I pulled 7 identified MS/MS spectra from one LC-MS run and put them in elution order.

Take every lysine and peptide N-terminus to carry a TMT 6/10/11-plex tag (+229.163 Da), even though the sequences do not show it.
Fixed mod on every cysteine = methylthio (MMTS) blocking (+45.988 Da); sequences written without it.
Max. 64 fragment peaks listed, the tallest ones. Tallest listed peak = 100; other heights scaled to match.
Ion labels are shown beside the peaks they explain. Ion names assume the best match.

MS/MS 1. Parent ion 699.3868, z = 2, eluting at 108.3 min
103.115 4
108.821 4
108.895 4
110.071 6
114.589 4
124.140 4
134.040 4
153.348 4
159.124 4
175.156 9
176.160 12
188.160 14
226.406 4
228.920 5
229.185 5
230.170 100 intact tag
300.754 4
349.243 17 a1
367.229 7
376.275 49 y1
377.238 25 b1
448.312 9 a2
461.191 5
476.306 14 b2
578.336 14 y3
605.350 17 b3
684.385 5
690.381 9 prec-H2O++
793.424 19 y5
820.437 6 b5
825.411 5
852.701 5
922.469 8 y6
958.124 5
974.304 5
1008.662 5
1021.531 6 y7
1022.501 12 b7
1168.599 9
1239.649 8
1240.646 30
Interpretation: FVESQSDK [high, 98%]
PTMs: only the fixed ones | Molecular formula: C56[13C]8H102N12[15N]2O20 | Calculated monoisotopic mass: 1396.7604 Da | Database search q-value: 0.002 | Residues the ladder does not order: S4-Q5, S6-D7

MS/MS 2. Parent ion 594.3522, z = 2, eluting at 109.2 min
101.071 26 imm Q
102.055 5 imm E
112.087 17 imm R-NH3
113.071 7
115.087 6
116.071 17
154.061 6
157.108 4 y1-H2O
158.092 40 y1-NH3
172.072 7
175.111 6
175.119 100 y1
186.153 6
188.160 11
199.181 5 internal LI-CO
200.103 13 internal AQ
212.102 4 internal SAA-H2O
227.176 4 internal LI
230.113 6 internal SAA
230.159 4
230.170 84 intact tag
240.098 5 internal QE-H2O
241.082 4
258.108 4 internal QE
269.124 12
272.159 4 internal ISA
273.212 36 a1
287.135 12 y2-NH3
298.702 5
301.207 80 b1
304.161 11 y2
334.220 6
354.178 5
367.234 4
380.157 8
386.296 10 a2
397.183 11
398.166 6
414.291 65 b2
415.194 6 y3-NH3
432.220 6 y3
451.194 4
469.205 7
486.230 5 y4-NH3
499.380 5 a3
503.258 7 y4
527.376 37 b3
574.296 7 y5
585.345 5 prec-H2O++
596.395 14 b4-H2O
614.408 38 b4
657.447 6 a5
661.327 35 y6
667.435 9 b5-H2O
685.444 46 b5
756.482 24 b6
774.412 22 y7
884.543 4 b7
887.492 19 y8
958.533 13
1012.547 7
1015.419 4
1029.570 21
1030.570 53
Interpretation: ALISAAQER [high, 99%]
PTMs: only the fixed ones | Molecular formula: C48[13C]4H91N14[15N]O16 | Calculated monoisotopic mass: 1186.6873 Da | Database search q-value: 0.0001 | Residues the ladder does not order: none

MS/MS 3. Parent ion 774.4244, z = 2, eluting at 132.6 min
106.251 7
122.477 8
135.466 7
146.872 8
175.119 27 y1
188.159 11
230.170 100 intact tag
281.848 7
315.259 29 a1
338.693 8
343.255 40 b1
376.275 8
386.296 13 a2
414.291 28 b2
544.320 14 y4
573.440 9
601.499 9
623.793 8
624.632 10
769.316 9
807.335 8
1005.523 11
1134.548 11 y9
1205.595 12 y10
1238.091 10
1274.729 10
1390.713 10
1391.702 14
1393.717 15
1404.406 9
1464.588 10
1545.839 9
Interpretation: LAPYSNELQQR [fairly high, 90%]
PTMs: only the fixed ones | Molecular formula: C65[13C]4H111N18[15N]O21 | Calculated monoisotopic mass: 1546.8306 Da | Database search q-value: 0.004 | Residues the ladder does not order: P3-E7, L8-Q10

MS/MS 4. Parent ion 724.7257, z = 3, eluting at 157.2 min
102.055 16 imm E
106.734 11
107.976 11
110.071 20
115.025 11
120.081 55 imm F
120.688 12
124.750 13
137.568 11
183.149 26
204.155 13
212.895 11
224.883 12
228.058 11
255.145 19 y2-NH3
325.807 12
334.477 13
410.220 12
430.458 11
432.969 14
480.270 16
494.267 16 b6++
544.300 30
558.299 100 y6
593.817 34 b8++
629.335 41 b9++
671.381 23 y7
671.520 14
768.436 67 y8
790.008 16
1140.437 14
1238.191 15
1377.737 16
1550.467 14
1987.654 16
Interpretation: RLETEEQAAFPLGGATPR [fairly high, 90%]
PTMs: only the fixed ones | Molecular formula: C92[13C]4H155N26[15N]O30 | Calculated monoisotopic mass: 2171.1538 Da | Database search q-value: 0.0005 | Residues the ladder does not order: R1-E6, Q7-A8, G13-R18

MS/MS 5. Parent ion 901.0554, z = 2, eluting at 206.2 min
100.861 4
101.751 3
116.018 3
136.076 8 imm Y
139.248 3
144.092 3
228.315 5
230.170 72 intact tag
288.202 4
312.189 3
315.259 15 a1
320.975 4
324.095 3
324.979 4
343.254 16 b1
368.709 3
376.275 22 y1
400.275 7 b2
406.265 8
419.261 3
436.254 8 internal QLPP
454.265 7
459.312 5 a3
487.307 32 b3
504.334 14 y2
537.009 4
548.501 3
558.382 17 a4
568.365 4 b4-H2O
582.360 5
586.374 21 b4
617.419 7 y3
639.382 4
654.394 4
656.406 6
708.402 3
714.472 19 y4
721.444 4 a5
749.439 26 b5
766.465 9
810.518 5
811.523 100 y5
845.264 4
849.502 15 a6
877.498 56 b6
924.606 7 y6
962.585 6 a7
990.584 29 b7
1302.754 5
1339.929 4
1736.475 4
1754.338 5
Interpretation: IGSVYQLPPLQK [high, 99%]
PTMs: only the fixed ones | Molecular formula: C79[13C]8H143N17[15N]2O21 | Calculated monoisotopic mass: 1800.0915 Da | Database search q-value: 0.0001 | Residues the ladder does not order: none

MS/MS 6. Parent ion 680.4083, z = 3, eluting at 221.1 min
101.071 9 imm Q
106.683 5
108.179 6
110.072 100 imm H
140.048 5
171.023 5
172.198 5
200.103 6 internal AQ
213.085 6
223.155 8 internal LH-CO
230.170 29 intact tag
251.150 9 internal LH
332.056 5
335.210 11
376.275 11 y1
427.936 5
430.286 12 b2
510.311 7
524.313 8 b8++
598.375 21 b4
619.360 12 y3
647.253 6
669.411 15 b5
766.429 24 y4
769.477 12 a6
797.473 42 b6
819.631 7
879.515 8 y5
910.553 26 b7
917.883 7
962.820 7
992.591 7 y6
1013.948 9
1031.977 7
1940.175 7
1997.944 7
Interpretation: LSPAAQLHLIFNEK [high, 99%]
PTMs: only the fixed ones | Molecular formula: C89[13C]8H157N21[15N]2O24 | Calculated monoisotopic mass: 2038.1981 Da | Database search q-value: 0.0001 | Residues the ladder does not order: L1-S2, P3-A4, N12-E13

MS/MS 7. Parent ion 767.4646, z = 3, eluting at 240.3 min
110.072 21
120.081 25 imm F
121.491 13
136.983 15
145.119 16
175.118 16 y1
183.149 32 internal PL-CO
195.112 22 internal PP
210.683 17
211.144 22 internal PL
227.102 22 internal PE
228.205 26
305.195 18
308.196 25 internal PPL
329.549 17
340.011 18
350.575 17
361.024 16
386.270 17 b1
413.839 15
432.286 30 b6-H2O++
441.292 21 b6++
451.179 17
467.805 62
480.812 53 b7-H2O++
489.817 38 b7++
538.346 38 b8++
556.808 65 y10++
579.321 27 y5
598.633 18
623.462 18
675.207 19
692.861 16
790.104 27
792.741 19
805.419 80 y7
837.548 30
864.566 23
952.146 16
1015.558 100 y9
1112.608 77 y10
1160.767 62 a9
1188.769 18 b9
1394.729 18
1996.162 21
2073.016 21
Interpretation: RPLALTPPLPPLPEASVFR [high, 99%]
PTMs: only the fixed ones | Molecular formula: C106[13C]4H179N26[15N]O26 | Calculated monoisotopic mass: 2299.3619 Da | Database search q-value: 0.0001 | Residues the ladder does not order: P2-T6, P11-L12, P13-E14, A15-F18

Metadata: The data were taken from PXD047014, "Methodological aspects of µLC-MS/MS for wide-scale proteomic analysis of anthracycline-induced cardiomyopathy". Sample origin: Oryctolagus cuniculus. The sample: strain: New Zealand White; material: left ventricular myocardium; tmt channels: daunorubicin-treated and saline control, 3 animals each. The protease used was trypsin. The instrument was Q Exactive, and the fragmentation method was HCD.